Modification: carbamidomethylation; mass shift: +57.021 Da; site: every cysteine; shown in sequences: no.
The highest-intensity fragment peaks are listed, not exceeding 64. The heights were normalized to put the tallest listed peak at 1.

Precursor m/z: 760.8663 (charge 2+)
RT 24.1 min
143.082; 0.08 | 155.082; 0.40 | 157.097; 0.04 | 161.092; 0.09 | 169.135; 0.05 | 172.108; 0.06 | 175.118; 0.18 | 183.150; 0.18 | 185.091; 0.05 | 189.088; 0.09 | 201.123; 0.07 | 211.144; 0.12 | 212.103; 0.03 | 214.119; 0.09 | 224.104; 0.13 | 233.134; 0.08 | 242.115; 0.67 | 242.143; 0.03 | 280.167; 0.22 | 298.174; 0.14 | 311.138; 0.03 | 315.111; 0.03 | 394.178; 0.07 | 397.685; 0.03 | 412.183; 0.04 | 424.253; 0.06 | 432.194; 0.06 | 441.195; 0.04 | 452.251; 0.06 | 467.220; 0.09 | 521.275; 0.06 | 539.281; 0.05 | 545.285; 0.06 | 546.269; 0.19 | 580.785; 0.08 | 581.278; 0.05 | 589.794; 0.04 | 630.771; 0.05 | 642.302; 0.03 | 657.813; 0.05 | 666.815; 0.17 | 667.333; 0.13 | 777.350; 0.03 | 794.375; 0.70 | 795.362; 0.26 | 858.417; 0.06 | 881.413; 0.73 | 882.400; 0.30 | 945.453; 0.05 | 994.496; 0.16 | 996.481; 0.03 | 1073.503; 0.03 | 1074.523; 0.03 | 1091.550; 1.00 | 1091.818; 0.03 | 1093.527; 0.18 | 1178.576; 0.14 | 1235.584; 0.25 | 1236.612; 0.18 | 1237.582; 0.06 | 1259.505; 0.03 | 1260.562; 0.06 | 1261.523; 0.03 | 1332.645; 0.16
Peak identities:
175.118  y1
467.220  y3
794.375  y6
881.413  y7
441.195  y7^2
994.496  y8
1091.550  y9
546.269  y9^2
1178.576  y10
589.794  y10^2
1235.584  y11
1332.645  y12
666.815  y12^2
189.088  b2
777.350  y6-NH3
432.194  y7-H2O^2
1074.523  y9-NH3
580.785  y10-H2O^2
581.278  y10-NH3^2
657.813  y12-H2O^2
412.183  b5-H2O
161.092  a2
155.082  int. PG
157.097  int. SP-CO
183.150  int. PL-CO
185.091  int. SP
201.123  int. LS
211.144  int. PL
224.104  int. PGS-H2O
242.115  int. PGS
280.167  int. SPL-H2O
298.174  int. SPL
452.251  int. PGSPL
539.281  int. PGSPLS
Peptide call: STPGSPLSPTEYER [0.99]
Modifications: none
Formula: C65H101N17O25
Mass error: +1.7 ppm
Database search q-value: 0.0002
Protein: Acrosin-binding protein (ACRBP, Q8NEB7)
Protein positions: 32-45
Neutral mass: 1519.718 Da
Cleavage: one end was not made by the enzyme

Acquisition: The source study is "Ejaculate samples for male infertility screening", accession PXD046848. Sample organism: Homo sapiens. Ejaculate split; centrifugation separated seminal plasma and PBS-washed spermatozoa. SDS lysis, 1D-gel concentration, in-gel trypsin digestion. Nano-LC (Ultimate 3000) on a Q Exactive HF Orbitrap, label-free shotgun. Sample conditions: material: whole ejaculate; clinical group: healthy normozoospermic fertile. The digest was prepared with trypsin. Instrument = Q Exactive HF.